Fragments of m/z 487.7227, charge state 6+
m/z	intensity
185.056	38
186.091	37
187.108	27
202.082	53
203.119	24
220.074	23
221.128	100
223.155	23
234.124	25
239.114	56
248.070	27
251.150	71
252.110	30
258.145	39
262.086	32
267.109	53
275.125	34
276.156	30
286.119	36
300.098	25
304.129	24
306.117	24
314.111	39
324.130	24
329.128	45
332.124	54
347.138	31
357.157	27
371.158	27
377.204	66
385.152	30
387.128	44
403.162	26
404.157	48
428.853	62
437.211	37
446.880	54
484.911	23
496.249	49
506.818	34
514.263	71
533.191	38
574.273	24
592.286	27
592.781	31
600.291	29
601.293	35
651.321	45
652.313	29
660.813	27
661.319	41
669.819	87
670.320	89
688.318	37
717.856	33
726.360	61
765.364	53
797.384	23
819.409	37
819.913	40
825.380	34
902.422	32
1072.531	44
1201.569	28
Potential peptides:
* SNW[+15.9949]EAGNTFTC[+57.0215]SVLHEGLHNHHTEK	fairly high, 90%
Modified residues: oxidation on W3 and carbamidomethylation on C11; Calculated mass: 2920.2947 Da; Error: -0.7 ppm; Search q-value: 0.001; Precursor neutral mass: 2920.293 Da
Peaks accounted for: 185.056 b2-NH3; 187.108 SV internal; 202.082 b2; 220.074 C[+57.0215]S-CO internal; 223.155 LH-CO internal; 239.114 HT internal; 248.070 C[+57.0215]S internal; 251.150 LH internal; 252.110 HN internal; 258.145 y2-H2O; 262.086 TC[+57.0215] internal; 267.109 HE internal; 275.125 HH internal; 276.156 y2; 304.129 W[+15.9949]E-CO internal; 306.117 HEG-H2O internal; 314.111 W[+15.9949]E-H2O internal; 324.130 HEG internal; 329.128 C[+57.0215]SV-H2O internal; 332.124 W[+15.9949]E internal; 347.138 C[+57.0215]SV internal; 377.204 y3; 385.152 W[+15.9949]EA-H2O internal; 387.128 b3-NH3; 403.162 W[+15.9949]EA internal; 404.157 b3; 437.211 LHEG internal; 446.880 y11+++; 496.249 y4-H2O; 514.263 y4; 592.286 y10-H2O++; 592.781 y10-NH3++; 601.293 y10++; 651.321 y5; 660.813 y11-H2O++; 661.319 y11-H2O++ M+1; 669.819 y11++; 670.320 y11++ M+1; 717.856 y12-NH3++; 726.360 y12++; 765.364 y6; 819.409 y14++; 819.913 y14++ M+1; 902.422 y7; 1072.531 y9; 1201.569 y10

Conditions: The sample under study is from Homo sapiens. The proteins had been digested by trypsin. The instrument was Q Exactive, and the fragmentation method was HCD.